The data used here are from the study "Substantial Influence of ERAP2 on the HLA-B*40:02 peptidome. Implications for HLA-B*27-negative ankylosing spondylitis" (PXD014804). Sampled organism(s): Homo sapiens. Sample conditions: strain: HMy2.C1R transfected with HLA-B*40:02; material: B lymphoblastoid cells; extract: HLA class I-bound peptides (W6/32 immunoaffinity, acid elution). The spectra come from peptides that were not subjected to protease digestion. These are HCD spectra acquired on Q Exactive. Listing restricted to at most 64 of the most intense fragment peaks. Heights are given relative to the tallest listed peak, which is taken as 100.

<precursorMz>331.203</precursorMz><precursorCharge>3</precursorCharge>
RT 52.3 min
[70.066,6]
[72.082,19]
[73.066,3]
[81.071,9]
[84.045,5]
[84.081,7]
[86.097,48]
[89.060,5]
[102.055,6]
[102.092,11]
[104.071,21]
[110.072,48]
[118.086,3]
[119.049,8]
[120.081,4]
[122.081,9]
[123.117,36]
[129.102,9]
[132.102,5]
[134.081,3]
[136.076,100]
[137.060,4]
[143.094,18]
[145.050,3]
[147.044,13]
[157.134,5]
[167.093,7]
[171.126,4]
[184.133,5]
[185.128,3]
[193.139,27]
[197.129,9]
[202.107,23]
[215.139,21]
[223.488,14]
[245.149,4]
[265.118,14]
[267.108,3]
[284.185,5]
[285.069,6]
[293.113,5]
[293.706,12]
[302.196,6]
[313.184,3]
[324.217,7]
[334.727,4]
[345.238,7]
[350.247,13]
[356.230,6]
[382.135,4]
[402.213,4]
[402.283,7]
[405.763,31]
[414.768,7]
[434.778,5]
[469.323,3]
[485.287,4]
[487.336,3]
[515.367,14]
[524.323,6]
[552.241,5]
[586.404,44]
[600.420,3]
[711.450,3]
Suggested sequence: YEIAIRKV
Chance of being right: 0.99
Explained intensity: 45%; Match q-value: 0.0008; Protein: Interleukin-10 receptor subunit alpha (IL10RA, Q13651); Location: 167-174; Taxon: Homo sapiens; Order not shown by the fragments: R6-K7
Interpreted peaks:
72.082  immonium V
84.045  immonium E-H2O
84.081  immonium K-NH3
86.097  immonium L/I
102.055  immonium E
118.086  y1
136.076  immonium Y
157.134  internal IA-CO
185.128  internal IA
265.118  a2
293.113  b2
293.706  y5 2+
350.247  y6 2+
402.283  y3
405.763  y7-H2O 2+
414.768  y7 2+
469.323  internal AIRK
515.367  y4
586.404  y5